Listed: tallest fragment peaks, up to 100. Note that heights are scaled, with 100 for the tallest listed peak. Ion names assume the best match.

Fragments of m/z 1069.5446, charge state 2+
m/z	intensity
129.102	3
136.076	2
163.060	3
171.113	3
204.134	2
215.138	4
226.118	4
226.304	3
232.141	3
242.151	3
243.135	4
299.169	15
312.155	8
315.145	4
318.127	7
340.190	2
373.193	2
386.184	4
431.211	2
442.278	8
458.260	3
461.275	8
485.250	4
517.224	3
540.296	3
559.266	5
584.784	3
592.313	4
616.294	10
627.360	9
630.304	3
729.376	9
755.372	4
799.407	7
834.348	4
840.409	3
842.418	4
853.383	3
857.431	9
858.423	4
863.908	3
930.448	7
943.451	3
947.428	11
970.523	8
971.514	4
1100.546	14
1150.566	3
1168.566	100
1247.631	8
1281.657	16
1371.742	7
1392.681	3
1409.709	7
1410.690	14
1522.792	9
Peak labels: y2 +GK 204.134; y5 +GSI 461.275; y6 +M 592.313; y7 +Y 755.372; y8 +S 842.418; y9 +T 943.451; y12 +PGA 1168.566; y12++ 584.784; y13 +I 1281.657; y14 +Q 1409.709; y15 +L 1522.792; b2 +VA 171.113; b3 +Q 299.169; b4 +W 485.250; b5 +M 616.294; b6 +L 729.376; b7 +Q 857.431; b8 +I 970.523; y1-H2O 129.102; y12-H2O 1150.566; y14-NH3 1392.681; b7-NH3 840.409; internal-PGA 226.118; internal-LQ 242.151; internal-QW 315.145; internal-WM 318.127; internal-MLQ 373.193; internal-AQW 386.184; internal-WML 431.211; internal-AQWM 517.224; internal-QWML 559.266; Imm-Y 136.076
Interpretation: VAQWMLQIPGATSYMGSIGK - high, 99%
Modifications: none
Chemical formula: C96H152N24O27S2
Monoisotopic mass: 2137.0700 Da
Precursor mass error: +2.2 ppm
Share of listed intensity explained: 66%
Backbone bonds with an ion: 13 of 19
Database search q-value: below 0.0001
Protein: Adenosine kinase (A0A3Q7IN91)
Location: 79-98
Protein's organism: Solanum lycopersicum
Measured neutral mass: 2137.075 Da
Order not fixed by the main ion series: V1-A2, P9-A11, G16-I18, G19-K20

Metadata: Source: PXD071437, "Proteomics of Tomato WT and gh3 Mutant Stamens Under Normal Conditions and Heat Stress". Taxon: Solanum lycopersicum. Cleavage enzyme: trypsin. The peptides were measured on Q Exactive.